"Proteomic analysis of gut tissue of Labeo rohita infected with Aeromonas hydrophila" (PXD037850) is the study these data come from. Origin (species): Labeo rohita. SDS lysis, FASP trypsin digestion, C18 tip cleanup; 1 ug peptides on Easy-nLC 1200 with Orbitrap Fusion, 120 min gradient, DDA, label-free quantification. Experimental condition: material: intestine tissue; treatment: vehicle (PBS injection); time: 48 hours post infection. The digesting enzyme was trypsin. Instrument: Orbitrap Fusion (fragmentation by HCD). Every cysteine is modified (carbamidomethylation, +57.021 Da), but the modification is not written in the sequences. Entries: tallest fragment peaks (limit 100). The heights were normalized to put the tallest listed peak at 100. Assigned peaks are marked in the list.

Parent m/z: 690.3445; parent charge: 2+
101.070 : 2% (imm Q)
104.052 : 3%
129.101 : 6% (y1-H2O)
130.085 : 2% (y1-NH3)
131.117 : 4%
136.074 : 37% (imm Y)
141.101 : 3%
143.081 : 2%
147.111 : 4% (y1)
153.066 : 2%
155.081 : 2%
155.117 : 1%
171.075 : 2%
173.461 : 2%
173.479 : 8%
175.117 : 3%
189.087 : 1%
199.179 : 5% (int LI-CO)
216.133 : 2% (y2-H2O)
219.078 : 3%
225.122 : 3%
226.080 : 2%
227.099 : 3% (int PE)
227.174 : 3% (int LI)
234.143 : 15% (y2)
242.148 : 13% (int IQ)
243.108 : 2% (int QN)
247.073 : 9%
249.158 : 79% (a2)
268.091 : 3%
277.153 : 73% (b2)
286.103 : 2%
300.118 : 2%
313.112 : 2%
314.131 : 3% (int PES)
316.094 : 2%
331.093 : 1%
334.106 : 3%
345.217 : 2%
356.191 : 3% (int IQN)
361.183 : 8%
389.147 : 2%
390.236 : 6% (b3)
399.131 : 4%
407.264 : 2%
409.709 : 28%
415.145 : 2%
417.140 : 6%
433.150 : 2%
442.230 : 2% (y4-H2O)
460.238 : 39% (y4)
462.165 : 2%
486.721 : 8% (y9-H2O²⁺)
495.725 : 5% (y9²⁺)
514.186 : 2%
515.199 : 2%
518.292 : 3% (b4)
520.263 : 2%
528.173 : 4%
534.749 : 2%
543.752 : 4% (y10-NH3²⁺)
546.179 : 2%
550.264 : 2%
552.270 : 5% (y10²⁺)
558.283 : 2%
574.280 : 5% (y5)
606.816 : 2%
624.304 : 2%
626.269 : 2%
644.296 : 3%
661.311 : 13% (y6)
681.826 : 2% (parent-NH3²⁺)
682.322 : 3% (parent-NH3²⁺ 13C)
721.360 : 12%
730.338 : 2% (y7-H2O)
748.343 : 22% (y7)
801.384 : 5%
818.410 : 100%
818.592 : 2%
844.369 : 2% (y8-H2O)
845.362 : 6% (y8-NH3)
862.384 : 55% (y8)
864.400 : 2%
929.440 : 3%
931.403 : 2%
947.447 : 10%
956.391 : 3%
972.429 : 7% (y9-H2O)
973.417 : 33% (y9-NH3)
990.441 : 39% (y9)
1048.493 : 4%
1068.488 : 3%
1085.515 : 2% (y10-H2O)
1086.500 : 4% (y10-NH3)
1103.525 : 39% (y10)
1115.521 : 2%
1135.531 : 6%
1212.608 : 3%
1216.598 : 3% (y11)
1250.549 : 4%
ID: YLIQNSSNPESK - very high
Modifications: none | Monoisotopic mass: 1378.6729 Da | Intensity explained: 65% | Order not fixed by the main ion series: P9-E10
Likely also present: MDSTEPPYSQAR, charge 2, m/z 691.31; its peaks: 175.12 = y1 | 247.07 = b2 | 334.11 = b3 | 624.30 = y5 | 721.36 = y6 | 818.41 = y7 | 947.45 = y8 | 1048.49 = y9 | 1135.53 = y10 | 1250.55 = y11